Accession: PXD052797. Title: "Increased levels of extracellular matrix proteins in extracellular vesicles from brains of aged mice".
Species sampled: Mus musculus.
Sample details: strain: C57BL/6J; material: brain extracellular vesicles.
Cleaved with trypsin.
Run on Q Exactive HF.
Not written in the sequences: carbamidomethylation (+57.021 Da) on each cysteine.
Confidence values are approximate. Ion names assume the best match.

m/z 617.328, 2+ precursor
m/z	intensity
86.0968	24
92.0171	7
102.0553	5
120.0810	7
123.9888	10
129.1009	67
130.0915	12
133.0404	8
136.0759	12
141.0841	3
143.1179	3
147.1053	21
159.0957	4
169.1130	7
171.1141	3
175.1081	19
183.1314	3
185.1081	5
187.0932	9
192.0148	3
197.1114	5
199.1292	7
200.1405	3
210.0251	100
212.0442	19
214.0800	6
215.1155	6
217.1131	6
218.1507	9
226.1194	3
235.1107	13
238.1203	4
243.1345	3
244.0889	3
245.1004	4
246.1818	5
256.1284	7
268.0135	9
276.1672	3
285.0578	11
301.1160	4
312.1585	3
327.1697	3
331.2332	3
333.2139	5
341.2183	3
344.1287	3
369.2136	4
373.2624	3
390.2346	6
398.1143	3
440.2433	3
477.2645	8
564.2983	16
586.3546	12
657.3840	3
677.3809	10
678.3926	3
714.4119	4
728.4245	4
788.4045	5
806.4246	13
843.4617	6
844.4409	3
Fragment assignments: 86.0968 immonium L/I, 120.0810 immonium F, 129.1009 y1-H2O+, 200.1405 y2-H2O+, 218.1507 y2+, 235.1107 a2+, 331.2332 y3+, 586.3546 y6+, 657.3840 y7+, 728.4245 y8+, 843.4617 y9+
Sequences that fit: {"DFKDAAPSALAK": "fairly confident, 90%"}
Molecular formula: C55H88N14O18 | Calculated monoisotopic mass: 1232.6401 Da | Share of listed intensity explained: 26% | Backbone bonds with an ion: 6 of 11 | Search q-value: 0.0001 | Order not fixed by the main ion series: D1-K3, P7-A9, A11-K12